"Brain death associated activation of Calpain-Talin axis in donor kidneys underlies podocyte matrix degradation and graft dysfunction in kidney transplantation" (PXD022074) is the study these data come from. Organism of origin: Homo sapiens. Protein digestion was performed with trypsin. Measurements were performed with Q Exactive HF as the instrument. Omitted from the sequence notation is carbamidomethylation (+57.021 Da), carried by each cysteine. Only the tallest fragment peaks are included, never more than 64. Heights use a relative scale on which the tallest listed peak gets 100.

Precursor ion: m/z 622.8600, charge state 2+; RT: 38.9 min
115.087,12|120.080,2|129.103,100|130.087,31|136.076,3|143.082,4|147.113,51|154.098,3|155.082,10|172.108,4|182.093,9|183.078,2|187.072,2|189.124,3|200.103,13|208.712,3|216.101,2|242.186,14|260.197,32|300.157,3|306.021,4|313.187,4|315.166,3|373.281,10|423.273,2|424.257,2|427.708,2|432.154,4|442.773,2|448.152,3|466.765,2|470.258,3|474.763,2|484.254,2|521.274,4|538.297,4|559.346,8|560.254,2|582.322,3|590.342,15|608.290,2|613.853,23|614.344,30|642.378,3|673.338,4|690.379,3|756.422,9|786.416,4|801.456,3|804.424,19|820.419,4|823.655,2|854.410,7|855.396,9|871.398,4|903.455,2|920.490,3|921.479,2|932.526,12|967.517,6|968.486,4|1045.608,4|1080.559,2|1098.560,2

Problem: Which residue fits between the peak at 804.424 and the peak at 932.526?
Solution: A gap of 128.102 fits lysine (K), residue mass 128.095.

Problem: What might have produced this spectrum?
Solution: QALKNMGEILK
Confidence in the match: strong, 90%

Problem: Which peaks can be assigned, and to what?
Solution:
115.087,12 [unknown]|120.080,2 [unknown]|129.103,100 [y1-18]|130.087,31 [y1-17]|136.076,3 [unknown]|143.082,4 [unknown]|147.113,51 [y1]|154.098,3 [unknown]|155.082,10 [unknown]|172.108,4 [a2]|182.093,9 [b2-18]|183.078,2 [b2-17]|187.072,2 [GE internal]|189.124,3 [unknown]|200.103,13 [b2]|208.712,3 [unknown]|216.101,2 [unknown]|242.186,14 [y2-18]|260.197,32 [y2]|300.157,3 [GEI internal]|306.021,4 [unknown]|313.187,4 [b3]|315.166,3 [unknown]|373.281,10 [y3]|423.273,2 [b4-18]|424.257,2 [b4-17]|427.708,2 [b8-18(2+)]|432.154,4 [NMGE internal]|442.773,2 [unknown]|448.152,3 [unknown]|466.765,2 [y8(2+)]|470.258,3 [unknown]|474.763,2 [unknown]|484.254,2 [b9-18(2+)]|521.274,4 [unknown]|538.297,4 [b5-17]|559.346,8 [y5]|560.254,2 [unknown]|582.322,3 [unknown]|590.342,15 [unknown]|608.290,2 [unknown]|613.853,23 [precursor-18(2+)]|614.344,30 [precursor-17(2+)]|642.378,3 [unknown]|673.338,4 [unknown]|690.379,3 [y6]|756.422,9 [unknown]|786.416,4 [y7-18]|801.456,3 [unknown]|804.424,19 [y7]|820.419,4 [unknown]|823.655,2 [unknown]|854.410,7 [unknown]|855.396,9 [b8-17]|871.398,4 [unknown]|903.455,2 [unknown]|920.490,3 [unknown]|921.479,2 [unknown]|932.526,12 [y8]|967.517,6 [unknown]|968.486,4 [b9-17]|1045.608,4 [y9]|1080.559,2 [unknown]|1098.560,2 [unknown]

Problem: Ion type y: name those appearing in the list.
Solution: y1, y2, y3, y5, y6, y7, y8 and y9.